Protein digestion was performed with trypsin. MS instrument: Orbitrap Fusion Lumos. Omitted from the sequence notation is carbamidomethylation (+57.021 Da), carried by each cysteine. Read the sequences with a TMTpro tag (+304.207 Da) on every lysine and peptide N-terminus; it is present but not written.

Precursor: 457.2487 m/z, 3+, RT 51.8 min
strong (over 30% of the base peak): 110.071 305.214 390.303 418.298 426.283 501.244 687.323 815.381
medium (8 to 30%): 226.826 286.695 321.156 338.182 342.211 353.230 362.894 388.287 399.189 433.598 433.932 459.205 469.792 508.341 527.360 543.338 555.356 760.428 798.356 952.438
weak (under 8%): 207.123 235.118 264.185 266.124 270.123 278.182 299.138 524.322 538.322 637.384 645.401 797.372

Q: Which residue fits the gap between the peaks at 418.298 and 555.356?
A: Observed 137.058, residue mass 137.059, matched to histidine (H).

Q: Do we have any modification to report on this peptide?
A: Negative.

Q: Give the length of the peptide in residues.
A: Length: 7 residues.

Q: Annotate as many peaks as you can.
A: 110.071 imm(H) | 266.124 internal-HQ | 278.182 b2++ | 305.214 whole tag | 321.156 y2-NH3 | 338.182 y2 | 342.211 b3++ | 390.303 a1 | 418.298 b1 | 501.244 y3 | 527.360 a2 | 555.356 b2 | 687.323 y4 | 798.356 y5-NH3 | 815.381 y5 | 952.438 y6

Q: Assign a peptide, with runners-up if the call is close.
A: IHQWYYR (firm)

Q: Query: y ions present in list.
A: y2, y3, y4, y5 and y6.

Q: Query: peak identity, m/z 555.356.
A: m/z: 555.356 | Ion: b2 | Description: the first 2 residues (IH), charge 1+

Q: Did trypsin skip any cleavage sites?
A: Zero.

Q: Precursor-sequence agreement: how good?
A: theoretical_mz=457.2494; error=-1.5 ppm.